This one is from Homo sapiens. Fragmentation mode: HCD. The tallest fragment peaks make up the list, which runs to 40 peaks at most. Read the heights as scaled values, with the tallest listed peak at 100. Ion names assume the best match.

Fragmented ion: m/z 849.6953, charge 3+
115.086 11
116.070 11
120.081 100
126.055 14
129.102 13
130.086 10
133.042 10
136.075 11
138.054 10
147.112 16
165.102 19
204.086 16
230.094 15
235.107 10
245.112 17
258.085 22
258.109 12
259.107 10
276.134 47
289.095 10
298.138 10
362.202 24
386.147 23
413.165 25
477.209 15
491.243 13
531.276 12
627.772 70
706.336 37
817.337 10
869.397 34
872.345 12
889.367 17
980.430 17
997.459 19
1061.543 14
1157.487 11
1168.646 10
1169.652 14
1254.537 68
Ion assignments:
y1	147.112
y3	362.202
y4	491.243
y6	706.336
y7	869.397
y8	997.459
y9	1157.487
y10	1254.537
y10++	627.772
b2	276.134
b4	477.209
b8	889.367
y1-H2O	129.102
y1-NH3	130.086
y8-NH3	980.430
b2-NH3	259.107
b8-NH3	872.345
internal-QE	258.109
internal-C[Carbamidomethyl]Q	289.095
internal-PAE	298.138
internal-PC[Carbamidomethyl]Q	386.147
internal-PAED	413.165
imm. F	120.081
imm. C(cam)	133.042
imm. Y	136.075
Top hit: FQNSPAEDFQEPC[Carbamidomethyl]QYSQESQK 99%
Chemical formula: C108H155N29O41S | Cleavages seen: 11 of 20 | From protein: Interleukin-6 receptor subunit alpha (IL6R, P08887) | Protein positions: 153-173 | Organism: Homo sapiens | Order taken from the database: F1-Q2, N3-S4, P5-D8, F9-E11, S16-Q17, S19-Q20